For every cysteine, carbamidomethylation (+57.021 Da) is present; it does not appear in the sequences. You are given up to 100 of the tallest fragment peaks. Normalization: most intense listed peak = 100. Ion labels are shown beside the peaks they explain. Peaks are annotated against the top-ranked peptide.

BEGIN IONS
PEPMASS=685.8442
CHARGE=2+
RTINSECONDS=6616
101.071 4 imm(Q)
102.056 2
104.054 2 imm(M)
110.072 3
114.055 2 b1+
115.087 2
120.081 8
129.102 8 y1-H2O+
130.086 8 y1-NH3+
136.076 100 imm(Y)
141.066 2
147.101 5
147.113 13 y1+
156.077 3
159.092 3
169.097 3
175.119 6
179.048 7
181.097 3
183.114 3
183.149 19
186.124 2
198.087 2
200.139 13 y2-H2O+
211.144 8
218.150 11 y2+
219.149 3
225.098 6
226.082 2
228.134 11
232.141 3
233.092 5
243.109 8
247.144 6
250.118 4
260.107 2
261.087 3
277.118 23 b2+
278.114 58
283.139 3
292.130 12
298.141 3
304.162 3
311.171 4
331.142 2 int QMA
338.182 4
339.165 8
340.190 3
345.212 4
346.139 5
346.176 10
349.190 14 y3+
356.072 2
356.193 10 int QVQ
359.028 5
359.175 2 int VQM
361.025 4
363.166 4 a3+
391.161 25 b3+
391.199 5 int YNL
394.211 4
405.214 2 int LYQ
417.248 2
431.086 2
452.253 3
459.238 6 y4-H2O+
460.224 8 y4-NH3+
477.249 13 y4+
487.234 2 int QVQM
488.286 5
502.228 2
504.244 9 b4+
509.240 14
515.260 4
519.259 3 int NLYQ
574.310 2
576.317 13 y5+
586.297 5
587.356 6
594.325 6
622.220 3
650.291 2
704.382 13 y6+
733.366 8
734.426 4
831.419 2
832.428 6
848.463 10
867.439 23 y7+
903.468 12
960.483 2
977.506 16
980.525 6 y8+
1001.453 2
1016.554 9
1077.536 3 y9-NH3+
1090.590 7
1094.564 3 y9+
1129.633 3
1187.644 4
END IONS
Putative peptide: [+42.0106]-AYNLYQVQMAK
ID confidence: very strong
Mods: acetylation on the N-terminus; Calculated monoisotopic mass: 1369.6700 Da; Mass error: +2.8 ppm; Intensity explained: 46%; Bond coverage: 10 of 10; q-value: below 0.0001; From protein: Uncharacterized protein (CHLRE_15g637050v5, A8JEB9); Location: 2-12; Neutral mass: 1369.674 Da

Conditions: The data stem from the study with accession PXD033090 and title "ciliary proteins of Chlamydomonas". The sample was prepared from Chlamydomonas reinhardtii. The study asks how different transition zone proteins control the protein composition of cilia in Chlamydomonas reinhardtii. Cilia were isolated from wild type and three transition zone mutants (tctn1, cep290, nphp4) and profiled by label-free proteomics. Digestion of the proteins employed trypsin. Instrument used: Q Exactive HF. Fragmentation used: HCD.